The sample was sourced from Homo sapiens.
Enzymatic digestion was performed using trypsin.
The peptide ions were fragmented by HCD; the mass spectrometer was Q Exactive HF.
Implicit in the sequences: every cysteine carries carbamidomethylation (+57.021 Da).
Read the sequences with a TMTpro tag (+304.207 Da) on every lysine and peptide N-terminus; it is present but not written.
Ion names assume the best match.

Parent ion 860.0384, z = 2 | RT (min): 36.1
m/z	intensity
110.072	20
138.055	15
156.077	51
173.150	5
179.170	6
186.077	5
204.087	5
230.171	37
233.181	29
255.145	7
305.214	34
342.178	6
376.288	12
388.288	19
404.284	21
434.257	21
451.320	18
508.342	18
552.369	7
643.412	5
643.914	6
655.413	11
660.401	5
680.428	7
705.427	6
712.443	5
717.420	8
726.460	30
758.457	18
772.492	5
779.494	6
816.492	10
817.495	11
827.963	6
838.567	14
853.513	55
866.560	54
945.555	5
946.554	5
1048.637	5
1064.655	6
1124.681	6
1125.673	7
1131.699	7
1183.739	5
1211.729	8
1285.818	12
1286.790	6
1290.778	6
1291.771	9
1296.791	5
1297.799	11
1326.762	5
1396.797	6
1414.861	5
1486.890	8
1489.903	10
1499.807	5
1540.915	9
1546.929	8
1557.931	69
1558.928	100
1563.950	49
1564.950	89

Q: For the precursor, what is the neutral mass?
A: From (m/z − 1.00728) × 2 we get 1718.062 Da.

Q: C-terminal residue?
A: Lysine, written K.

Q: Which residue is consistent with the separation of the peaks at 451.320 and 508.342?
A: The spacing comes out at 57.022. That corresponds to glycine (G), residue mass 57.021.

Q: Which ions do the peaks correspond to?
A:
451.320	y1 +K
508.342	y2 +G
655.413	y3 +F
853.513	y5 +PT
1285.818	y6 +K
643.412	y6^2+
434.257	b1 +E
866.560	b2 +K
1064.655	b4 +PT
1211.729	b5 +F
838.567	a2
1183.739	a5
305.214	intact tag
643.914	y6^2+ M+1

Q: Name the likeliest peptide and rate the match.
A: EKPTFGK
Conf.: 98%

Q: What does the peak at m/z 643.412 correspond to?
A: The m/z 643.412 peak is y6^2+, meaning the last 6 residues (KPTFGK), charge 2+.

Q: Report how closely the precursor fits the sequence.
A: Referenced to the computed m/z of 860.0347, the error is +4.3 ppm.

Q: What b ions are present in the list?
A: b1, b2, b4 and b5.

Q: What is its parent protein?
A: Kinetochore protein NDC80 homolog (NDC80, O14777), residues 36 to 42.